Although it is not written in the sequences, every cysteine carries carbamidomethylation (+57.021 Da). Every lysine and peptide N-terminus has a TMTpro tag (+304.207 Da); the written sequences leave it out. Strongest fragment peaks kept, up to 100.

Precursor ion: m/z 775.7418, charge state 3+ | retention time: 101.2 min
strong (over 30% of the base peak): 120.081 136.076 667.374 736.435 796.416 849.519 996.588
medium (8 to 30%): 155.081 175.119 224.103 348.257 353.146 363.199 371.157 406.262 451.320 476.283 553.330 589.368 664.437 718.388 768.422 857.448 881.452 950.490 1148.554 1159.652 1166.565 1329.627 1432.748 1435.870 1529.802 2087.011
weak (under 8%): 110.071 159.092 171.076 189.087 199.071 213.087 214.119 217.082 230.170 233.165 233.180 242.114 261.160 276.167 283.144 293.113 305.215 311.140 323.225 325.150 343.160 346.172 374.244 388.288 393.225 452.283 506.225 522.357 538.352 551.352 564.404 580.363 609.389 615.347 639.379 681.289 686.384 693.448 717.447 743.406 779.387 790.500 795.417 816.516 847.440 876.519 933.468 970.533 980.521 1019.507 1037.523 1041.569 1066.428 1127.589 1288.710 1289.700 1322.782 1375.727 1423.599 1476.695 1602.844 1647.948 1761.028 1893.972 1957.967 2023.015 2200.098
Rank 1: TFNEPGSEYFIFLLSTR - 99%
Mods: only the fixed ones | Chemical formula: C103[13C]7H162N22[15N]2O31 | Theoretical neutral mass: 2324.2013 Da | Share of listed intensity explained: 69% | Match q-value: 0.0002 | From protein: SWI/SNF-related matrix-associated actin-dependent regulator of chromatin subfamily A member 4 (Smarca4, Q8K1P7) | Position in protein: 1141-1157 | Measured neutral mass: 2324.204 Da | Order taken from the database: none
What each peak is:
- 120.08: Imm-F
- 136.08: Imm-Y
- 155.08: internal PG
- 171.08: internal ST-H2O
- 175.12: y1
- 189.09: internal ST
- 199.07: internal SE-H2O
- 217.08: internal SE
- 224.10: internal PGS-H2O
- 233.17: internal FI-CO
- 242.11: internal PGS
- 261.16: internal FI
- 276.17: y2
- 283.14: internal YF-CO
- 293.11: internal EY
- 305.22: whole tag
- 311.14: internal YF
- 346.17: y3-NH3
- 363.20: y3
- 371.16: internal EPGS
- 374.24: internal IFL
- 406.26: b1
- 476.28: y4
- 553.33: b2
- 589.37: y5
- 639.38: a3
- 667.37: b3
- 681.29: internal PGSEYF
- 736.44: y6
- 768.42: a4
- 779.39: b4-NH3
- 796.42: b4
- 849.52: y7
- 933.47: b6-NH3
- 950.49: b6
- 996.59: y8
- 1019.51: b7-H2O
- 1037.52: b7
- 1148.55: b8-H2O
- 1159.65: y9
- 1166.57: b8
- 1329.63: b9
- 1375.73: y11
- 1432.75: y12
- 1476.70: b10
- 1529.80: y13

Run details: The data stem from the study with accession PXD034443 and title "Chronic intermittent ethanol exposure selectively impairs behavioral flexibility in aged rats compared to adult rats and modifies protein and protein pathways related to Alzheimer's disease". organism=Rattus norvegicus. Experimental condition: material: hippocampus; time: aged (70 weeks old at start); tmt mix: ethanol gavage and water gavage rats; fraction: 10. Peptides were produced with trypsin as the protease. Spectrometer: Q Exactive HF.